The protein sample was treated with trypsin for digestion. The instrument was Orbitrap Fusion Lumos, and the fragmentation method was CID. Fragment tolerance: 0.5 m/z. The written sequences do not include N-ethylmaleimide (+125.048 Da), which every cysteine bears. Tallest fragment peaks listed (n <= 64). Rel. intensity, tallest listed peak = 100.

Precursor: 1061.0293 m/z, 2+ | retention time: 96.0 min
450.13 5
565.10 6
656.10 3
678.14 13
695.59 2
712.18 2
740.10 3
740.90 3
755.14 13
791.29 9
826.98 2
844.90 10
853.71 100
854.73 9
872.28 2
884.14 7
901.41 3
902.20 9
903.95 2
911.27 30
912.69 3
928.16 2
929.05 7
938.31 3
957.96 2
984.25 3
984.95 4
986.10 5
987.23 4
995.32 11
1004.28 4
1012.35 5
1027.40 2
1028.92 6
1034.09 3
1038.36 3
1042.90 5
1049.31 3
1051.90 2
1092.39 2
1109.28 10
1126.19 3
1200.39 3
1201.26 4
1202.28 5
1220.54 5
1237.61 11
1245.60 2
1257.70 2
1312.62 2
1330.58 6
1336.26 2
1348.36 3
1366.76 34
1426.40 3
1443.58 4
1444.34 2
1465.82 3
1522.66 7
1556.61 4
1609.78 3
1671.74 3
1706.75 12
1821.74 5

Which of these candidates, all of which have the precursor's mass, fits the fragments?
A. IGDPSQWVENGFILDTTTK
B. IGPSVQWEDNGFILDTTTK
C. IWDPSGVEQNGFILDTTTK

Answer: C (IWDPSGVEQNGFILDTTTK). Matched b and y ions: 14 for A, 15 for B and 26 for C.

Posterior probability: 99%
What each peak is: 450.13 (y4) | 565.10 (y5 +D) | 678.14 (y6 +L) | 791.29 (y7 +I) | 938.31 (y8 +F) | 1237.61 (y11 +QNG) | 1366.76 (y12 +E) | 1522.66 (y14 +GV) | 1609.78 (y15 +S) | 1706.75 (y16 +P) | 853.71 (y16++) | 1821.74 (y17 +D) | 911.27 (y17++) | 656.10 (b6) | 755.14 (b7 +V) | 884.14 (b8 +E) | 1012.35 (b9 +Q) | 1126.19 (b10 +N) | 1330.58 (b12 +GF) | 1443.58 (b13 +I) | 1556.61 (b14 +L) | 1671.74 (b15 +D) | 1092.39 (y10-NH3) | 1220.54 (y11-NH3) | 844.90 (y16-H2O++) | 902.20 (y17-H2O++) | 1426.40 (b13-NH3) | 995.32 (y9 or b9-NH3) | 1109.28 (y10 or b10-NH3) | 1051.90 (precursor-H2O++)